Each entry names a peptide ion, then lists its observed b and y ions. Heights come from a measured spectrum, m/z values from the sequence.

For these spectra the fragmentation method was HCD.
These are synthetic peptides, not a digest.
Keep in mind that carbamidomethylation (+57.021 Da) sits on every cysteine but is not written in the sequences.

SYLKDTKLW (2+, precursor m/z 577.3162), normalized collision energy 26
mz = 205.097 ab = 999 ann = y1
mz = 251.103 ab = 330 ann = b2
mz = 318.181 ab = 240 ann = y2
mz = 364.187 ab = 110 ann = b3
mz = 418.729 ab = 40 ann = b7^2
mz = 452.269 ab = 350 ann = y7^2
mz = 533.800 ab = 80 ann = y8^2
mz = 547.324 ab = 70 ann = y4
mz = 607.309 ab = 140 ann = b5
mz = 662.351 ab = 210 ann = y5
mz = 708.356 ab = 90 ann = b6
mz = 790.446 ab = 370 ann = y6
mz = 836.451 ab = 250 ann = b7
mz = 903.530 ab = 220 ann = y7
mz = 949.535 ab = 310 ann = b8

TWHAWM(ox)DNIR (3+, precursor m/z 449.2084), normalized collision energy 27
mz = 175.119 ab = 190 ann = y1
mz = 288.134 ab = 120 ann = b2
mz = 288.203 ab = 290 ann = y2
mz = 332.658 ab = 100 ann = y5^2
mz = 341.658 ab = 200 ann = b5^2
mz = 402.246 ab = 420 ann = y3
mz = 415.176 ab = 60 ann = b6^2
mz = 425.193 ab = 210 ann = b3
mz = 425.697 ab = 50 ann = y6^2
mz = 472.690 ab = 50 ann = b7^2
mz = 496.230 ab = 180 ann = b4
mz = 517.273 ab = 999 ann = y4
mz = 529.745 ab = 410 ann = y8^2
mz = 622.785 ab = 370 ann = y9^2
mz = 664.308 ab = 380 ann = y5
mz = 682.310 ab = 160 ann = b5
mz = 829.345 ab = 20 ann = b6
mz = 850.388 ab = 110 ann = y6
mz = 921.425 ab = 180 ann = y7
mz = 944.372 ab = 20 ann = b7

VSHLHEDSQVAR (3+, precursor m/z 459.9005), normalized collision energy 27
mz = 175.119 ab = 120 ann = y1
mz = 187.108 ab = 130 ann = b2
mz = 246.156 ab = 220 ann = y2
mz = 280.661 ab = 30 ann = y5^2
mz = 287.658 ab = 100 ann = b5^2
mz = 324.167 ab = 70 ann = b3
mz = 338.175 ab = 210 ann = y6^2
mz = 345.224 ab = 350 ann = y3
mz = 352.180 ab = 110 ann = b6^2
mz = 402.696 ab = 20 ann = y7^2
mz = 409.693 ab = 190 ann = b7^2
mz = 437.251 ab = 50 ann = b4
mz = 453.209 ab = 60 ann = b8^2
mz = 471.225 ab = 240 ann = y8^2
mz = 473.283 ab = 170 ann = y4
mz = 517.239 ab = 90 ann = b9^2
mz = 527.767 ab = 240 ann = y9^2
mz = 560.315 ab = 350 ann = y5
mz = 574.310 ab = 60 ann = b5
mz = 596.297 ab = 460 ann = y10^2
mz = 639.813 ab = 999 ann = y11^2
mz = 675.342 ab = 290 ann = y6
mz = 703.352 ab = 20 ann = b6
mz = 804.385 ab = 260 ann = y7
mz = 818.379 ab = 20 ann = b7
mz = 905.411 ab = 30 ann = b8
mz = 941.444 ab = 320 ann = y8
mz = 1033.470 ab = 30 ann = b9
mz = 1054.528 ab = 100 ann = y9